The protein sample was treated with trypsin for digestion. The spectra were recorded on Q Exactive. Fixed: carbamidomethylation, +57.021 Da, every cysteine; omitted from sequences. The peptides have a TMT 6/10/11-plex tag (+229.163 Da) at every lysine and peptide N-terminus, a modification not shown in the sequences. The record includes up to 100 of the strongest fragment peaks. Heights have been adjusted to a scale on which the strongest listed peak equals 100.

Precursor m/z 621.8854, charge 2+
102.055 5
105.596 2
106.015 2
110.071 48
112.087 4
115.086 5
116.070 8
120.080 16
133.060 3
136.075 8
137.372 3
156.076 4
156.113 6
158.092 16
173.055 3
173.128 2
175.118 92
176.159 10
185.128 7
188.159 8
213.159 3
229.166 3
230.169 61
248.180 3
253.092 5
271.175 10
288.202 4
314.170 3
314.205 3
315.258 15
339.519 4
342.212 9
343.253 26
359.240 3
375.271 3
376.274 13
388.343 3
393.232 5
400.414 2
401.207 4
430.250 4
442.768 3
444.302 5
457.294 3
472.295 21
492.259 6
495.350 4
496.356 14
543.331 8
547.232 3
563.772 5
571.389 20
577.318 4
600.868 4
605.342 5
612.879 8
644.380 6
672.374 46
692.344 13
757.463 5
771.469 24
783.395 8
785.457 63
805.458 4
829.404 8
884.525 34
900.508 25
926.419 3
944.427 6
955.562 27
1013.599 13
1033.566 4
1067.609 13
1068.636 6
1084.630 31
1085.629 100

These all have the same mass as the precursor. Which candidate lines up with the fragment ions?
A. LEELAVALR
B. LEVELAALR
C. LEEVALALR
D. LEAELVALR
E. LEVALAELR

Answer: D, LEAELVALR. The number of matched b and y ions is 11 for A, 10 for B, 10 for C, 14 for D and 8 for E.

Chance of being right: 99%
Ion assignments: 175.118 is y1, 288.202 is y2, 359.240 is y3, 571.389 is y5, 771.469 is y7, 900.508 is y8, 343.253 is b1, 472.295 is b2, 543.331 is b3, 672.374 is b4, 785.457 is b5, 884.525 is b6, 955.562 is b7, 1068.636 is b8, 158.092 is y1-NH3, 271.175 is y2-NH3, 342.212 is y3-NH3, 315.258 is a1, 444.302 is a2, 644.380 is a4, 757.463 is a5, 612.879 is precursor-H2O²⁺, 185.128 is internal AL, 213.159 is internal LV, 314.170 is internal AEL, 102.055 is Imm-E, 112.087 is Imm-R-NH3, 230.169 is intact tag